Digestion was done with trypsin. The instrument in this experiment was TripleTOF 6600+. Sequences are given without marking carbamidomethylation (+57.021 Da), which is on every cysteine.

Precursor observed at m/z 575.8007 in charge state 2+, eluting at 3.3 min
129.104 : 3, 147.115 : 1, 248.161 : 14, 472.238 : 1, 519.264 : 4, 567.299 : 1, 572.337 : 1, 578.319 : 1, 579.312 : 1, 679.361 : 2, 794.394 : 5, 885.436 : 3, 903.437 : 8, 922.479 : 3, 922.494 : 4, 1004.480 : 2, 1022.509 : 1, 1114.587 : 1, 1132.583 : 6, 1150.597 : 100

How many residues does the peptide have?
The peptide is 10 residues long.

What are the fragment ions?
147.115 y1; 248.161 y2; 578.319 y5; 679.361 y6; 794.394 y7; 922.479 y8; 519.264 y9^2+; 472.238 b4; 903.437 b8; 1004.480 b9; 129.104 y1-H2O; 885.436 b8-H2O; 567.299 precursor-NH3^2+; 1150.597 precursor

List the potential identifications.
IDKDTSKDTK [99%]

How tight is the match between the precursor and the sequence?
The error is -0.8 ppm, given a calculated m/z of 575.8011.

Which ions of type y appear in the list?
y1, y2, y5, y6, y7, y8 and y9.

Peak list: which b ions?
b4, b8 and b9.

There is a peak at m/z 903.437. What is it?
The signal at m/z 903.437 is annotated b8: the first 8 residues (IDKDTSKD), charge 1+.